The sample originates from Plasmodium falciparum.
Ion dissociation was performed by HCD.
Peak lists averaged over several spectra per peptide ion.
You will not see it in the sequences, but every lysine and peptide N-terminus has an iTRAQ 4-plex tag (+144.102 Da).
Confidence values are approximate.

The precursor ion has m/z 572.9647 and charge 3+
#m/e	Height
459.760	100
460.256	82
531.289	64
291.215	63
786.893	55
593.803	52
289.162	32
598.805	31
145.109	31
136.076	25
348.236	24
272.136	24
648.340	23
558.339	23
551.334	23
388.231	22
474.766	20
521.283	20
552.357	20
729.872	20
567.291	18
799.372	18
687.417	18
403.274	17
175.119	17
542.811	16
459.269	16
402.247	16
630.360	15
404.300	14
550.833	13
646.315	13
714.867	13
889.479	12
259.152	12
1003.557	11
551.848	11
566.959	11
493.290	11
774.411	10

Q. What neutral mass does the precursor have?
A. Result 1715.872 Da; calc: (m/z − 1.00728) × 3.

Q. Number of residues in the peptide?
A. Peptide length = 11 residues.

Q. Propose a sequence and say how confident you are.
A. NYVYDKDIENR
Assignment confidence: very strong

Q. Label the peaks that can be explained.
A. 136.076 [imm. Y] | 145.109 [intact tag] | 175.119 [y1+] | 259.152 [b1+] | 272.136 [y2-NH3+] | 289.162 [y2+] | 388.231 [internal DK] | 459.760 [y6++] | 460.256 [y6++ M+1] | 493.290 [a3+] | 521.283 [b3+] | 531.289 [y4+] | 566.959 [prec-H2O+++] | 567.291 [prec-NH3+++] | 593.803 [b7++] | 598.805 [y8++] | 630.360 [internal KDIE] | 646.315 [y5+] | 648.340 [y9++] | 714.867 [b9++] | 729.872 [y10++] | 799.372 [b5+]

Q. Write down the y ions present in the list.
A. y1, y2, y4, y5, y6, y8, y9 and y10.

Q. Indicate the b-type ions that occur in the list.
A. b1, b3, b5, b7 and b9.

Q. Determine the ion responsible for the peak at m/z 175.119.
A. It is y1+ at m/z 175.119: the last residue (R), charge 1+.